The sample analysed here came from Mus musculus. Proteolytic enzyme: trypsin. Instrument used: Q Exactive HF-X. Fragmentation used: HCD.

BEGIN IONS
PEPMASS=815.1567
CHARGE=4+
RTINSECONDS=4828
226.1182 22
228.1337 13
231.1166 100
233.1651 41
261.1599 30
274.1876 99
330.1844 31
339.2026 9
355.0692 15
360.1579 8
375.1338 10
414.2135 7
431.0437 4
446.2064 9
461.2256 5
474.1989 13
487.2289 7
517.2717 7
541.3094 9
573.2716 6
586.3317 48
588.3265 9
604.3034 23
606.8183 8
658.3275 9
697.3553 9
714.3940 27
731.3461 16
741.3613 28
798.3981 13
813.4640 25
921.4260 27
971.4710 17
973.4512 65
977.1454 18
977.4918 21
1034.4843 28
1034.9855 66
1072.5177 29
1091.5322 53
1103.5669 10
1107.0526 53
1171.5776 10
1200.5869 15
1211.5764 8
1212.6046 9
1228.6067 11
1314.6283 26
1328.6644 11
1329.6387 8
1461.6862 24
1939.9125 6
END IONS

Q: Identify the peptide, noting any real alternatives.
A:
1) VMVMENVNKPQLWNIFNQVTMHSQDVR (very high, 99%)

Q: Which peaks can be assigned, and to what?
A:
| m/z | ion |
|---|---|
| 226.1182 | int PQ |
| 228.1337 | int NI |
| 231.1166 | b2 |
| 233.1651 | int IF-CO |
| 261.1599 | int IF |
| 274.1876 | y2 |
| 330.1844 | b3 |
| 339.2026 | int PQL |
| 360.1579 | int VME |
| 375.1338 | int MEN |
| 414.2135 | int LWN |
| 461.2256 | b4 |
| 474.1989 | int VMEN |
| 487.2289 | y8^2 |
| 517.2717 | y4 |
| 604.3034 | y5 |
| 731.3461 | y12^2 |
| 741.3613 | y6 |
| 973.4512 | y8 |
| 1072.5177 | y9 |
| 1107.0526 | y18^2 |
| 1200.5869 | y10 |
| 1314.6283 | y11 |
| 1461.6862 | y12 |